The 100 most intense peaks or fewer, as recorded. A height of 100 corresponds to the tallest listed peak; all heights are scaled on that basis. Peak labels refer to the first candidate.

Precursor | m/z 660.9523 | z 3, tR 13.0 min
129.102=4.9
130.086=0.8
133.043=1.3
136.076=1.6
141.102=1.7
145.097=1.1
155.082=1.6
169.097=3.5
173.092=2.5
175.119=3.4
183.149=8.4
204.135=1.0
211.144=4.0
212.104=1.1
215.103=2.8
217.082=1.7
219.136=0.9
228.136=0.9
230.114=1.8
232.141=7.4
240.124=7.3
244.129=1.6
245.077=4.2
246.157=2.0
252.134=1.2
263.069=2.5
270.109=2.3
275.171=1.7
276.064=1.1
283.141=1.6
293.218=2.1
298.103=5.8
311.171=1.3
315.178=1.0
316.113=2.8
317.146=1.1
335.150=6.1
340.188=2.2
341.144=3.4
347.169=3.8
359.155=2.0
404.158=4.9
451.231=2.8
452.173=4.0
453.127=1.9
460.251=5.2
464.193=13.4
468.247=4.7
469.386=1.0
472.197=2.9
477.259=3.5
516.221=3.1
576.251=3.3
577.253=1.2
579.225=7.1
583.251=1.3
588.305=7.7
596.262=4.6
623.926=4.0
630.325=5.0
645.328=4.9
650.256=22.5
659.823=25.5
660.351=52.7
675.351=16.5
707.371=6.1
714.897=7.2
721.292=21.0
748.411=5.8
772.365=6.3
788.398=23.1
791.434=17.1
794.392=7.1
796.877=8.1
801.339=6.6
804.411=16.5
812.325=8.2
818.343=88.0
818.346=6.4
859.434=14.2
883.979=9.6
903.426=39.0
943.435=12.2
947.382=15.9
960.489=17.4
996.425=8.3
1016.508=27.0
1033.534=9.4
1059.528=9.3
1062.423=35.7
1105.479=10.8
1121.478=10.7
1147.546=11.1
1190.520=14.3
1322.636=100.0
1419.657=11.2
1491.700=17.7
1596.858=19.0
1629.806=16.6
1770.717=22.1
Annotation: 175.119: y1 | 335.150: y2 | 464.193: y3 | 579.225: y4 | 650.256: y5 | 721.292: y6 | 818.346: y7 | 947.382: y8 | 1062.423: y9 | 1190.520: y10 | 1770.717: y14 | 211.144: b2 | 340.188: b3 | 468.247: b4 | 812.325: y13-H2O++ | 183.149: a2 | 298.103: internal-ADE-H2O | 316.113: internal-ADE | 404.158: internal-C[Carbamidomethyl]KD | 133.043: imm. C(cam) | 136.076: imm. Y
Top candidate: PLEQYC[Carbamidomethyl]KDEPAADEC[Carbamidomethyl]R
Reliability: very strong, 99%
Modified residues: carbamidomethylation on C6 and carbamidomethylation on C15
Theoretical neutral mass: 1979.8353 Da
Backbone bonds with an ion: 13 of 15
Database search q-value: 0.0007
Protein match: adenylate kinase (CHLRE_12g494850v5, A8JDN2)
Location: 245-260
Taxon: Chlamydomonas reinhardtii

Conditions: The biological material was derived from Chlamydomonas reinhardtii. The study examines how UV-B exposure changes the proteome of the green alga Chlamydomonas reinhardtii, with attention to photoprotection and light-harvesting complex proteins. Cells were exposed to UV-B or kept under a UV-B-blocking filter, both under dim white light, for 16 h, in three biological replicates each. The sample: material: cells, membrane-enriched pellet; treatment: control (UV-B blocked); time: 16 h; medium: High Salt Medium. For digestion, trypsin was used. The data come from Q Exactive HF.